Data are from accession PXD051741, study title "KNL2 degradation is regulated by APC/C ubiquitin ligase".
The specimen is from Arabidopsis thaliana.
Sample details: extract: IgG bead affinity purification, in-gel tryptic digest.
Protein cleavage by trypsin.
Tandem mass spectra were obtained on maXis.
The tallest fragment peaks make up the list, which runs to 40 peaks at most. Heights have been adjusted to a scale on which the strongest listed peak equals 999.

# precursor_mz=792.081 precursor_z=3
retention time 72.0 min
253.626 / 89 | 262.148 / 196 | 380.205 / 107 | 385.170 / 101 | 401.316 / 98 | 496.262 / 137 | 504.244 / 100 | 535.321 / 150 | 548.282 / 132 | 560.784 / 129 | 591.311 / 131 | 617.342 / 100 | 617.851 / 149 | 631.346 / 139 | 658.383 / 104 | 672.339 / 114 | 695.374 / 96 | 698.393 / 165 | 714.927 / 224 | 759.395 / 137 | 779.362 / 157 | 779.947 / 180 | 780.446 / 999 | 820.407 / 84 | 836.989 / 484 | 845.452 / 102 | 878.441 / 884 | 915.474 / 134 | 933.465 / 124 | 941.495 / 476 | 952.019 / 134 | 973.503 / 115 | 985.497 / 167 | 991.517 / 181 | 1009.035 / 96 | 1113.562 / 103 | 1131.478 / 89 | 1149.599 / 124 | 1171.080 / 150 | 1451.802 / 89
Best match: VNLHDLVVEELQASEYLQFK
ID confidence: 60%
Could also be: none
Measured neutral mass: 2373.221 Da
Peak assignments: 985.497 (y8); 698.393 (y5); 535.321 (y4); 631.346 (b11(2+)); 548.282 (y9-H2O(2+)); 1113.562 (y9); 695.374 (b12(2+))